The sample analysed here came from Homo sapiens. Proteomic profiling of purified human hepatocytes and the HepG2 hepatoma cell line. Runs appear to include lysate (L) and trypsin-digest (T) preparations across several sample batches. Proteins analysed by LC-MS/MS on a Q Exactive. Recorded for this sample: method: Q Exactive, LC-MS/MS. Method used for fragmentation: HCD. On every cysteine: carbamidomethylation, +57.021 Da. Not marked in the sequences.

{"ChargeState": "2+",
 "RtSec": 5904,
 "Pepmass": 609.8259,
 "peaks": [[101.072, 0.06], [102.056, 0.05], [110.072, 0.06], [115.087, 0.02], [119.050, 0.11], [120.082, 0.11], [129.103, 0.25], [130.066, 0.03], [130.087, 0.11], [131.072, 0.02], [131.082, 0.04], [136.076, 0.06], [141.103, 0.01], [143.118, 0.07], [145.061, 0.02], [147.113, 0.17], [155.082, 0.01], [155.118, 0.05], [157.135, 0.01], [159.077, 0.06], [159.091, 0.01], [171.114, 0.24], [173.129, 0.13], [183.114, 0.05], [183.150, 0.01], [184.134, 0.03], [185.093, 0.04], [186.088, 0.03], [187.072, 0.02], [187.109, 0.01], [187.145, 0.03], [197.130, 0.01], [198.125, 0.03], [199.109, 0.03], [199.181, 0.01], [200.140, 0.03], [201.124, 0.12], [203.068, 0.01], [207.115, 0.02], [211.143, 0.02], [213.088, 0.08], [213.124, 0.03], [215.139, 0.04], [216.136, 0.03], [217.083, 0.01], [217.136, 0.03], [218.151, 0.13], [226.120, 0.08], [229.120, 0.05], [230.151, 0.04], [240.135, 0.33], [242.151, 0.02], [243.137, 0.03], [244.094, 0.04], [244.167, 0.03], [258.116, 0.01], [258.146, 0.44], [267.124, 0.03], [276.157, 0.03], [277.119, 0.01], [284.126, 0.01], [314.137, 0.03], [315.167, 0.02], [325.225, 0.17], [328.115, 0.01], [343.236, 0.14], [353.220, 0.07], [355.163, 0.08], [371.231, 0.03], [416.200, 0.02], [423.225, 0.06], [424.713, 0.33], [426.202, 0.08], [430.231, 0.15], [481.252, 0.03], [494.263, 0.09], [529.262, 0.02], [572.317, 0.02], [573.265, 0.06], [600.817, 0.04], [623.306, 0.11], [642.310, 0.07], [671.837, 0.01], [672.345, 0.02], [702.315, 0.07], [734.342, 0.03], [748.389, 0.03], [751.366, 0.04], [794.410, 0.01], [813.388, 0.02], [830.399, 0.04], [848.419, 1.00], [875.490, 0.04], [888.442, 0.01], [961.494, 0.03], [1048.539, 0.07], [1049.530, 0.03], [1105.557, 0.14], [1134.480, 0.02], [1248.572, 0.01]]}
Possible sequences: {"LGSLPQEAFEK": "99%"}
Formula: C55H87N13O18; Share of listed intensity explained: 68%; Protein's organism: Homo sapiens; Neutral mass: 1217.637 Da
Identified fragments:
101.072 → imm. Q
102.056 → imm. E
120.082 → imm. F
129.103 → y1-H2O
130.087 → y1-NH3
143.118 → a2
145.061 → internal GS
147.113 → y1
171.114 → b2
173.129 → internal SL-CO
183.114 → internal SL-H2O
183.150 → internal LP-CO
198.125 → internal PQ-CO
201.124 → internal SL
211.143 → internal LP
226.120 → internal PQ
230.151 → a3
240.135 → b3-H2O
258.146 → b3
276.157 → y2
277.119 → internal FE
343.236 → a4
353.220 → b4-H2O
355.163 → internal PQE
371.231 → b4
416.200 → y7-NH3++
423.225 → y3
424.713 → y7++
426.202 → internal PQEA
481.252 → y8++
494.263 → y4
600.817 → parent-H2O++
623.306 → y5
702.315 → internal PQEAFE
734.342 → y6-NH3
751.366 → y6
848.419 → y7
1048.539 → y9
1105.557 → y10